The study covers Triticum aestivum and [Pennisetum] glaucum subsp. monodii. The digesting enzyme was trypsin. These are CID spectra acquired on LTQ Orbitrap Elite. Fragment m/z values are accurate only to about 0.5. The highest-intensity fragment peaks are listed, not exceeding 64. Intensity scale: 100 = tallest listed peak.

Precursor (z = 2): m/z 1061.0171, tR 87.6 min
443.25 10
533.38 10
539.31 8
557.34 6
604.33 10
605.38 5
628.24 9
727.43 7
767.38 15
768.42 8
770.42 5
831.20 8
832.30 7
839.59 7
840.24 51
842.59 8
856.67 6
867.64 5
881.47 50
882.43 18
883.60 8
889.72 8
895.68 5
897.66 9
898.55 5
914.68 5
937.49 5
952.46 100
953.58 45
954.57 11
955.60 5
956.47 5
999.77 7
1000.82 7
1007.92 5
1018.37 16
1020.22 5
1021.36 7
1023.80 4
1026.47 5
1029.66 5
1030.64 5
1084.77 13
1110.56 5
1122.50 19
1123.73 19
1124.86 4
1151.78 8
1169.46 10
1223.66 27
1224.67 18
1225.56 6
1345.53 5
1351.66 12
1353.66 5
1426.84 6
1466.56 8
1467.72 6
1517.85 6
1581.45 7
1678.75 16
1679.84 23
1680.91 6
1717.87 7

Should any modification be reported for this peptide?
No.

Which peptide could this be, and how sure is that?
ITIDPDDQTAVANYAQVMR (confidence 99%)

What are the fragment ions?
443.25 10 b4
533.38 10 y4
539.31 8 unassigned
557.34 6 unassigned
604.33 10 y5
605.38 5 y5 M+1
628.24 9 unassigned
727.43 7 unassigned
767.38 15 y6
768.42 8 y6 M+1
770.42 5 b7
831.20 8 unassigned
832.30 7 unassigned
839.59 7 unassigned
840.24 51 y15^2
842.59 8 unassigned
856.67 6 unassigned
867.64 5 unassigned
881.47 50 y7
882.43 18 y7 M+1
883.60 8 unassigned
889.72 8 unassigned
895.68 5 unassigned
897.66 9 y16^2
898.55 5 unassigned
914.68 5 unassigned
937.49 5 unassigned
952.46 100 y8
953.58 45 y8 M+1
954.57 11 unassigned
955.60 5 unassigned
956.47 5 unassigned
999.77 7 unassigned
1000.82 7 unassigned
1007.92 5 unassigned
1018.37 16 unassigned
1020.22 5 unassigned
1021.36 7 unassigned
1023.80 4 unassigned
1026.47 5 unassigned
1029.66 5 unassigned
1030.64 5 unassigned
1084.77 13 unassigned
1110.56 5 unassigned
1122.50 19 y10
1123.73 19 unassigned
1124.86 4 unassigned
1151.78 8 unassigned
1169.46 10 b11
1223.66 27 y11
1224.67 18 y11 M+1
1225.56 6 unassigned
1345.53 5 unassigned
1351.66 12 y12
1353.66 5 unassigned
1426.84 6 unassigned
1466.56 8 y13
1467.72 6 y13 M+1
1517.85 6 b14
1581.45 7 unassigned
1678.75 16 y15
1679.84 23 unassigned
1680.91 6 unassigned
1717.87 7 unassigned

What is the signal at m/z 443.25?
That peak, m/z 443.25, is b4: the first 4 residues (ITID), charge 1+.